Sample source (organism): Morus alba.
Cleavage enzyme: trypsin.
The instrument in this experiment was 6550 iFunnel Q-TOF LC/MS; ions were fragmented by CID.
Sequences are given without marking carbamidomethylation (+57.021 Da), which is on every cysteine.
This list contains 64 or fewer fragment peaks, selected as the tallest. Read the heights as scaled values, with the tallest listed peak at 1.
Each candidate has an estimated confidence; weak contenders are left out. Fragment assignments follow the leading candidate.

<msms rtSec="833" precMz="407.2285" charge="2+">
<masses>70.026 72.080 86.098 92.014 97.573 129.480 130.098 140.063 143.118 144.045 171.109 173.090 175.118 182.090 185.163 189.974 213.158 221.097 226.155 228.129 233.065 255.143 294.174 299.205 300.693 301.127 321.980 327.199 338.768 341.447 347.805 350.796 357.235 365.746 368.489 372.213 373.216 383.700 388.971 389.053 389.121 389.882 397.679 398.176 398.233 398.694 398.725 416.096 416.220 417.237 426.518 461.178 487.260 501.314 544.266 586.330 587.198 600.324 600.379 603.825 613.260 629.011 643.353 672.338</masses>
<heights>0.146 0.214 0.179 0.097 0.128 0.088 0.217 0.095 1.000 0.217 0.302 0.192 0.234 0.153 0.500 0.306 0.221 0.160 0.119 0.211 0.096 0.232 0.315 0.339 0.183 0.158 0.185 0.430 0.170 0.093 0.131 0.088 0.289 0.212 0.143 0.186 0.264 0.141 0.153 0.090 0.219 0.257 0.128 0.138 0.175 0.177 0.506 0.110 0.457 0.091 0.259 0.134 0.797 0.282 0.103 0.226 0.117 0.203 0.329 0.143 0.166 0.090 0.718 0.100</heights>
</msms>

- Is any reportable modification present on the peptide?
  No reportable modification.

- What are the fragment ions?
  y1 +R (175.118), y4 +GSP (416.220), y5 +A (487.260), y6 +V (586.330), y7 +G (643.353), b2 +AV (171.109), b3 +G (228.129), b4 +V (327.199), b5 +A (398.233), y2-NH3 (255.143), a2 (143.118), a4 (299.205), precursor-NH3 2+ (398.725), Imm-V (72.080)

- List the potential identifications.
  {"AVGVAGSPR": "probable, 90%"}

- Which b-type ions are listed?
  b2, b3, b4 and b5.